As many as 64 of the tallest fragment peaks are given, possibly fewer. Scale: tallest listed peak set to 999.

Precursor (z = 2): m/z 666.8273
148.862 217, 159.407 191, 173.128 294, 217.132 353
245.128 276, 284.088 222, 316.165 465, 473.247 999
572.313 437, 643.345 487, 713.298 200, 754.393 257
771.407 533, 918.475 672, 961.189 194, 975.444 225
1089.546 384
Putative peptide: EGDIFQAVPSNR, probability 90%
Modified residues: none
Precursor error: -5.2 ppm
Intensity explained: 52%
Bond coverage: 5 of 11
Neutral mass: 1331.640 Da
Order not shown by the fragments: E1-I4, P9-R12
Fragment matches:
- b3-H2O, 284.088
- y4, 473.247
- y5, 572.313
- y6, 643.345
- y7, 771.407
- y8, 918.475

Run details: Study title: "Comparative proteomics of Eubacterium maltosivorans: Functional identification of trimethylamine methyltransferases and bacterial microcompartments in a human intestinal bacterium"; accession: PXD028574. The sample comes from Eubacterium maltosivorans. The protease here was trypsin. Acquisition details: instrument Orbitrap Exploris 480, fragmentation HCD.